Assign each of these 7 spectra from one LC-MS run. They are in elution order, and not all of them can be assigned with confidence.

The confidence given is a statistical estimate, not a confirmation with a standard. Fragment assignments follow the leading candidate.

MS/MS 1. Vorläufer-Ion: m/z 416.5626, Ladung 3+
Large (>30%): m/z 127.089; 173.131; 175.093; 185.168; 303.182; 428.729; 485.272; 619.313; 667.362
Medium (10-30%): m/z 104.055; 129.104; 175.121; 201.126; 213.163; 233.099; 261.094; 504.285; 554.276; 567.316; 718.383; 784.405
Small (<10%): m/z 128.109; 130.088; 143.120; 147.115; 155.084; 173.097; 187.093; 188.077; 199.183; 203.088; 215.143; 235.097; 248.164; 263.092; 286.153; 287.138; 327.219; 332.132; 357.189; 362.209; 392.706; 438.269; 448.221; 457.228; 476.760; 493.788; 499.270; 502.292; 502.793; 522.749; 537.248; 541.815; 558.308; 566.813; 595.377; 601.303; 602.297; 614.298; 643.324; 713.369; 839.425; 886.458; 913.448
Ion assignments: no assignments
Leading candidate: unassigned

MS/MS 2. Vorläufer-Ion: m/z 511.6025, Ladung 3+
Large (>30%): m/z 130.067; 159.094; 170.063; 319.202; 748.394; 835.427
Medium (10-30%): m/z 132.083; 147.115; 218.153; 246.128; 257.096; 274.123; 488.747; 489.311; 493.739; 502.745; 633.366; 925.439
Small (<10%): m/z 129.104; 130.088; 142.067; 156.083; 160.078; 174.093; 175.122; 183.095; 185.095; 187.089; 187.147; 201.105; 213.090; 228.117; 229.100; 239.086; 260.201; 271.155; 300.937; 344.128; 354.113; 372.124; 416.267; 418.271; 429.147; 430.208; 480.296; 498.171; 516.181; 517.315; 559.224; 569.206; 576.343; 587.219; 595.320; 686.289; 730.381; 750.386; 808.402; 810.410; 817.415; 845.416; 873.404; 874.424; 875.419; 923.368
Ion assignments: no assignments
Leading candidate: none found

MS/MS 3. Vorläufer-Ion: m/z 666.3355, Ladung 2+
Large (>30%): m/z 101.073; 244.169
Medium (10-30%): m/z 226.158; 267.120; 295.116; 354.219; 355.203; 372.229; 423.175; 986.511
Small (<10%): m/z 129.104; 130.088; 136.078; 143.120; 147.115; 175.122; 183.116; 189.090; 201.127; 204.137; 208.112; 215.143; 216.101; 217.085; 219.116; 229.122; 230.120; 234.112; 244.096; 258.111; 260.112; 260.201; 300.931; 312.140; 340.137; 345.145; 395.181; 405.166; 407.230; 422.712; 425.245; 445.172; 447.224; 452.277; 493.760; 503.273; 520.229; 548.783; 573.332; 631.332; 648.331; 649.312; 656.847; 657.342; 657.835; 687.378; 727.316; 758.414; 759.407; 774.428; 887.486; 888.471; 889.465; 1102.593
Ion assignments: 147.115 y1+, 260.201 y2+, 573.332 y5+, 687.378 y6+, 758.414 y7+, 889.465 y8+, 986.511 y9+, 493.760 y9++, 217.085 b2+, 345.145 b3+, 129.104 y1-H2O+, 130.088 y1-NH3+, 548.783 y10-H2O++, 189.090 a2+, 101.073 Q immonium
Leading candidate: SEQPMANPTDLK with an M+1 precursor, fairly high, 90%
Elemental formula: C55H91N15O21S
From protein: Membrane transport protein MMPL domain-containing protein (CNY62_04670, A0A291BX12)

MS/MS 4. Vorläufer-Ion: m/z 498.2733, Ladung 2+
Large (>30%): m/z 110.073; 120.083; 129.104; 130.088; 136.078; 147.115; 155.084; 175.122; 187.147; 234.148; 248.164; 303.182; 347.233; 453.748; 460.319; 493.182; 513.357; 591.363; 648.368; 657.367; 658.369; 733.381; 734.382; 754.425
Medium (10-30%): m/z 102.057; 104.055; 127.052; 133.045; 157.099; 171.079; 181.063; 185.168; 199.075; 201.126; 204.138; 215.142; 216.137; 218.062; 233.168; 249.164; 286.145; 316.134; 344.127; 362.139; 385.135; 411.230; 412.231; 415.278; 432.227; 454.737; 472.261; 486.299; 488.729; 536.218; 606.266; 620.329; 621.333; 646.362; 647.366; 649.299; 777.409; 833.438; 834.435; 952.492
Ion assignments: 147.115 y1+, 234.148 y2+, 347.233 y3+, 460.319 y4+, 591.363 y5+, 754.425 y6+, 155.084 b2+, 536.218 b5+, 129.104 y1-H2O+, 130.088 y1-NH3+, 216.137 y2-H2O+, 412.231 y7-H2O++, 453.748 y8-H2O++, 104.055 M immonium, 136.078 Y immonium
Leading candidate: AT[-18.0106]SYMILSK, medium, 65%; or ATS[-18.0106]YMILSK, very low, 20%
From protein: Lysine--tRNA ligase (lysS, A0A291BXU3)

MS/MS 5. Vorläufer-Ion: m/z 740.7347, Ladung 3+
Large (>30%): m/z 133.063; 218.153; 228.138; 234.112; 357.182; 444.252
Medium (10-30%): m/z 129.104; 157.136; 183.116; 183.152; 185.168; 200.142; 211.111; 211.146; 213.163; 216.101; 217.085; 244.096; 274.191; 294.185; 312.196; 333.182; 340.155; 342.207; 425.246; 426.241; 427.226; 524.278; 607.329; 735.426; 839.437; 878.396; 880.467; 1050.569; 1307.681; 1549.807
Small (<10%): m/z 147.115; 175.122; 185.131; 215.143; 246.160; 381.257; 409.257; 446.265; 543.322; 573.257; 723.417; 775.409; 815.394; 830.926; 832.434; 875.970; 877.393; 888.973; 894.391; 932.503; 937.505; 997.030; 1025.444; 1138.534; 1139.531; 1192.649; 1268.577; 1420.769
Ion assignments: 133.063 y1+, 234.112 y2+, 444.252 y4+, 543.322 y5+, 1050.569 y10+, 875.970 y16++, 932.503 y17++, 997.030 y18++, 228.138 b2+, 357.182 b3+, 815.394 b7+, 839.437 b15++, 888.973 b16++, 937.505 b17++, 216.101 y2-H2O+, 217.085 y2-NH3+, 426.241 y4-H2O+, 427.226 y4-NH3+, 211.111 b2-NH3+, 340.155 b3-NH3+, 830.926 b15-NH3++, 880.467 b16-NH3++, 200.142 a2+, 183.152 int PL-CO, 211.146 int PL, 215.143 int LT, 244.096 int NE, 294.185 int PLT-H2O, 312.196 int PLT, 381.257 int AVPL, 607.329 int PTTHAV
Leading candidate: LNELDTENIKPTTHAVPLTN, fairly high, 90%
Elemental formula: C96H158N26O34
Error: +17.5 ppm
From protein: Aspartyl/glutamyl-tRNA(Asn/Gln) amidotransferase subunit C (gatC, A0A1D2KBY5)

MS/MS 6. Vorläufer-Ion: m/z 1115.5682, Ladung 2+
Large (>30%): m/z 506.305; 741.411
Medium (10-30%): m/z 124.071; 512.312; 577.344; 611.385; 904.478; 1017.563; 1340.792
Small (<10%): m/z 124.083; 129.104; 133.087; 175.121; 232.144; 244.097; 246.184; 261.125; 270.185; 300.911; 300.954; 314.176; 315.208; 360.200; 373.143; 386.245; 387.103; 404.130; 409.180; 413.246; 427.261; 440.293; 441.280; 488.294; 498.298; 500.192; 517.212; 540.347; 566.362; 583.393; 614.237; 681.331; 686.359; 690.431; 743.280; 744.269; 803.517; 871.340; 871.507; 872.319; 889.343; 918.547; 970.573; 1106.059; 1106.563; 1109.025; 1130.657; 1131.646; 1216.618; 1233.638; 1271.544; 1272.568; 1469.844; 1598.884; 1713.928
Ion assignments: 175.121 y1+, 232.144 y2+, 360.200 y3+, 741.411 y7+, 904.478 y8+, 1017.563 y9+, 1130.657 y10+, 1340.792 y12+, 1469.844 y13+, 1598.884 y14+, 244.097 b2+, 404.130 b3+, 517.212 b4+, 889.343 b7+, 387.103 b3-NH3+, 500.192 b4-NH3+, 614.237 b5-NH3+, 743.280 b6-NH3+, 871.340 b7-H2O+, 872.319 b7-NH3+, 1106.059 prec-H2O++, 1106.563 prec-NH3++, 373.143 int NEE
Leading candidate: QDC[+57.0215]LNEEPLILYPGNIQGR with an M+1 precursor, high, 99%
Elemental formula: C96H153N27O32S

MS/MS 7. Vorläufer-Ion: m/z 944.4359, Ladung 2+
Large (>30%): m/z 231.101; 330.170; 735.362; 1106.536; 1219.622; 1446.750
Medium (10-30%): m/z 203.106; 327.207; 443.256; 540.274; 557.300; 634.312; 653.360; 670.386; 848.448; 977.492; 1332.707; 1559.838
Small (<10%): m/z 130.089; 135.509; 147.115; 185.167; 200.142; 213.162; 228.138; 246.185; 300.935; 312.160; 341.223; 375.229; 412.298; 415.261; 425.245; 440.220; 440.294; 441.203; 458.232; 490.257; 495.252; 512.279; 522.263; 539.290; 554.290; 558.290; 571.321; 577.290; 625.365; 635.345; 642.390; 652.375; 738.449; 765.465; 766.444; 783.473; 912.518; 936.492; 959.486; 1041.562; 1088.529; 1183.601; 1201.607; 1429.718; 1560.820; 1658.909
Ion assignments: no assignments
Leading candidate: unidentified

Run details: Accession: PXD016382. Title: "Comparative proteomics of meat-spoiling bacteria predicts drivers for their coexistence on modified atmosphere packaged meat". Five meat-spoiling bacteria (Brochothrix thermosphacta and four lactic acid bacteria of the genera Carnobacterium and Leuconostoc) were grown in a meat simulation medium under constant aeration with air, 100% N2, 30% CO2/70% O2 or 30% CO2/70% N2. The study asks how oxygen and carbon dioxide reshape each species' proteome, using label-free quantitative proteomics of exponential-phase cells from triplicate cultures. Digestion protease: trypsin. Instrument: Q Exactive HF-X, HCD.